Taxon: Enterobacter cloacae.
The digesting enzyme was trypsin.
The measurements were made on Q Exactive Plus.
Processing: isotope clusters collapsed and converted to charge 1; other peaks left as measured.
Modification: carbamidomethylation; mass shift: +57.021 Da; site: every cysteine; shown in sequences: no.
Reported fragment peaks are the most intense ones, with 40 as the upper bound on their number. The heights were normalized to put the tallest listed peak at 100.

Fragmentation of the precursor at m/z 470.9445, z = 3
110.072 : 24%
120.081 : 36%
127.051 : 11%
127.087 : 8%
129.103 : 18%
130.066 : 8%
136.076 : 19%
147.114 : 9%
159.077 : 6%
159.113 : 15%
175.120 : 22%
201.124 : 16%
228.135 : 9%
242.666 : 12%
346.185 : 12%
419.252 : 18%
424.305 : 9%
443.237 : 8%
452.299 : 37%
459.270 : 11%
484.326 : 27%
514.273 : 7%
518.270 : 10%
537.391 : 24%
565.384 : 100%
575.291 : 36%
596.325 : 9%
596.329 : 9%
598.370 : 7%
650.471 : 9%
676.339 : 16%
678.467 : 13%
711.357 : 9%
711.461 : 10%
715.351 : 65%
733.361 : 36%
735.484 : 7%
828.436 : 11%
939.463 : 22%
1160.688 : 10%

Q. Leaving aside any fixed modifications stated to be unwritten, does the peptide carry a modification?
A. Negative.

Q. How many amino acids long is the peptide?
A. A total of 14 residues.

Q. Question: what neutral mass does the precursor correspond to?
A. 1409.812 Da, where the mass equals 3 times (m/z − 1.00728).

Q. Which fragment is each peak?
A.
| m/z | ion |
|---|---|
| 565.38 | b5 |
| 715.35 | y8-H2O |
| 452.30 | b4 |
| 733.36 | y8 |
| 575.29 | y6 |
| 537.39 | a5 |
| 175.12 | y1 |
| 676.34 | y7 |
| 678.47 | b6 |
| 828.44 | y9-H2O |
| 518.27 | y5 |
| 650.47 | a6 |
| 424.31 | a4 |
| 443.24 | y4-H2O |
| 735.48 | b7 |
| 159.08 | int GT |

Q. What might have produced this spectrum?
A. RVPVLIGTGGTNAR, confident

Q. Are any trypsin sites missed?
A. 1 altogether: after R1.

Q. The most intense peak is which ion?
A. Peak at m/z 565.384, assigned b5: the first 5 residues (RVPVL), charge 1+.

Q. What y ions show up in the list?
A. y1, y5, y6, y7 and y8.